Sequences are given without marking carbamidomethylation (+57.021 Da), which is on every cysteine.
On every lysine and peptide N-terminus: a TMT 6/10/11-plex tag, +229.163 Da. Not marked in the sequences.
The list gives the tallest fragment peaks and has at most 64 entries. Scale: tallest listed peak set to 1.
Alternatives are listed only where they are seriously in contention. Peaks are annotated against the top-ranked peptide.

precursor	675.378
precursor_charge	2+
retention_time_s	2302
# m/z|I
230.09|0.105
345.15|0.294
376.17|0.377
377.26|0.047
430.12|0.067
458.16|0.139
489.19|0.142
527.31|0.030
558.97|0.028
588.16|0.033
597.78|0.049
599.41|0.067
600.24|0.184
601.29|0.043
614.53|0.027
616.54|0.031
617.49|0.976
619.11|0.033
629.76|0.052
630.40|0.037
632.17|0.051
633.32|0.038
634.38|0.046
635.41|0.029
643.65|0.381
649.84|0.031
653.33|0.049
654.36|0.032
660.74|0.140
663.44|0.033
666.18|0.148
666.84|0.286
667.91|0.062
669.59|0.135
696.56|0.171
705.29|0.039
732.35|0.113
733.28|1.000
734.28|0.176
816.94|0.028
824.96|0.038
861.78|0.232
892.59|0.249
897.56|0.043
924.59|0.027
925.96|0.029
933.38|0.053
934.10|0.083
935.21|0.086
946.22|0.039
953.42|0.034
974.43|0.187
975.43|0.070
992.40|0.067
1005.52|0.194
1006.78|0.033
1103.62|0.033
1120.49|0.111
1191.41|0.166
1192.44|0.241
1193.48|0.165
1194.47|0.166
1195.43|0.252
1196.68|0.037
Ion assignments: {"b1": 345.15, "y1": 376.17, "y1 isotope": 377.26, "a2": 430.12, "b2": 458.16, "y2": 489.19, "y3-H2O": 599.41, "b3-H2O": 600.24, "b3-H2O isotope": 601.29, "y3": 617.49, "precursor-H2O++": 666.18, "a4": 705.29, "y4": 732.35, "b4": 733.28, "b4 isotope": 734.28, "y5": 892.59, "b6": 974.43, "b6 isotope": 975.43, "y6": 1005.52}
Possible peptides:
1. DICDQIK - 0.99
Molecular formula: C52[13C]8H102N12[15N]2O18S; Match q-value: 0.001

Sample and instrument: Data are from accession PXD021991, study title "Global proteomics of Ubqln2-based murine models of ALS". The study covers Homo sapiens and Mus musculus. Experimental condition: material: hippocampus; tmt channels: Ubqln2 knockout and wild type littermates mixed; method: TMT10-plex SPS-MS3, Orbitrap Fusion; fraction: 1. Proteins were digested with trypsin. Spectra were acquired by CID fragmentation. Expect fragment mass errors of up to 0.5 m/z.